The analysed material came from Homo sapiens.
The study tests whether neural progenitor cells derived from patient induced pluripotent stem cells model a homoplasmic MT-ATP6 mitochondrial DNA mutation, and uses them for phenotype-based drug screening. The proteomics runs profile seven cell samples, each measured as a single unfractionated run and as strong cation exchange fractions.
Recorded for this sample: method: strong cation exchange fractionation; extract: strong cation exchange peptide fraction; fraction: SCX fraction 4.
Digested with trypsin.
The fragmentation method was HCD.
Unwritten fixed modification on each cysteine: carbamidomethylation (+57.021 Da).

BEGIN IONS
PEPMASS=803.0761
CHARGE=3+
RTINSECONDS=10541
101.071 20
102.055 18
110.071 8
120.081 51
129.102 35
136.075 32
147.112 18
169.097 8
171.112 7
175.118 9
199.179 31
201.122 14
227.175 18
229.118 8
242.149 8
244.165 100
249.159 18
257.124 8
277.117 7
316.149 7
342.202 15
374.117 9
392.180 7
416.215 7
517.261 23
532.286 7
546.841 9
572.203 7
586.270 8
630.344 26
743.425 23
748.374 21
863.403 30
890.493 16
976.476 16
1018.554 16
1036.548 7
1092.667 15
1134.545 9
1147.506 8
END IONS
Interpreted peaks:
immonium Q	101.07
immonium E	102.06
immonium F	120.08
y1-H2O	129.10
y1	147.11
a2	199.18
int LD-CO	201.12
b2	227.18
int LD	229.12
int IQ	242.15
y2	244.17
int QQ	257.12
int FE	277.12
b3	342.20
int DEE	374.12
y4	416.22
y5	517.26
y6	630.34
y7	743.43
y8	890.49
y9	1018.55
b10	1147.51
Candidate peptides:
1. ILDEEVFEGDIQQFLITGDPK selected as M+1 90%
Modified residues: none; Monoisotopic mass: 2405.2002 Da; Matched intensity: 68%; Bond coverage: 11 of 20; Precursor neutral mass: 2406.206 Da (M+1 peak); Order not shown by the fragments: E4-D10, I11-Q12, G18-D19